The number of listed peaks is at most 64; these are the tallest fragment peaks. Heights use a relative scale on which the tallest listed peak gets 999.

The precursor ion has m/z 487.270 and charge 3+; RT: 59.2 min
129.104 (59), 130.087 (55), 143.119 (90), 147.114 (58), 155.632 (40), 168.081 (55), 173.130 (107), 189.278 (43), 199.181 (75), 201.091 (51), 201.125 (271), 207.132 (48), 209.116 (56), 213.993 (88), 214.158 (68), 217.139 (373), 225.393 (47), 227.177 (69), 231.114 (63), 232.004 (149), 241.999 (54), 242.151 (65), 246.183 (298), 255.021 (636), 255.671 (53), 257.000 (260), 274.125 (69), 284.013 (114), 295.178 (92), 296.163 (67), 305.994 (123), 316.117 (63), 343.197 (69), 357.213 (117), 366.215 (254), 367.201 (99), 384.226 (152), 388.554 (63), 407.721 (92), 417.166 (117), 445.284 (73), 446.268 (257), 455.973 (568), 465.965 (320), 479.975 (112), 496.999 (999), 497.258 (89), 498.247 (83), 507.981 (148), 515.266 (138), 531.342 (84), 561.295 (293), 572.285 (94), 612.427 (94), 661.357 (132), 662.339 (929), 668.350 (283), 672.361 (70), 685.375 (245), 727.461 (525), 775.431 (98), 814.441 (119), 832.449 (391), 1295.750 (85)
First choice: QLAAMLGLTDAQ[+0.9840]VK - 99%
Calculated monoisotopic mass: 1458.7752 Da | Share of listed intensity explained: 42% | Cleavages seen: 10 of 13 | From protein: H2.0-like homeobox protein (HLX, Q14774) | Position in protein: 308-321 | Residues the ladder does not order: Q1-L2, A11-Q12
Marked peaks:
- 129.104: y1-H2O
- 130.087: y1-NH3
- 147.114: y1
- 214.158: a2
- 242.151: b2
- 246.183: y2
- 274.125: int AAM
- 295.178: b3-H2O
- 296.163: b3-NH3
- 316.117: int DAQ[+0.9840]
- 357.213: y3-H2O
- 366.215: b4-H2O
- 367.201: b4-NH3
- 384.226: b4
- 407.721: y8-H2O^2+
- 417.166: int TDAQ[+0.9840]
- 446.268: y4
- 497.258: b5-H2O
- 498.247: b5-NH3
- 515.266: b5
- 561.295: y5
- 662.339: y6
- 668.350: b7-NH3
- 685.375: b7
- 775.431: y7
- 814.441: y8-H2O
- 832.449: y8

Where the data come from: The sample was sourced from Homo sapiens. The enzyme used for digestion was trypsin. Fragmentation by HCD.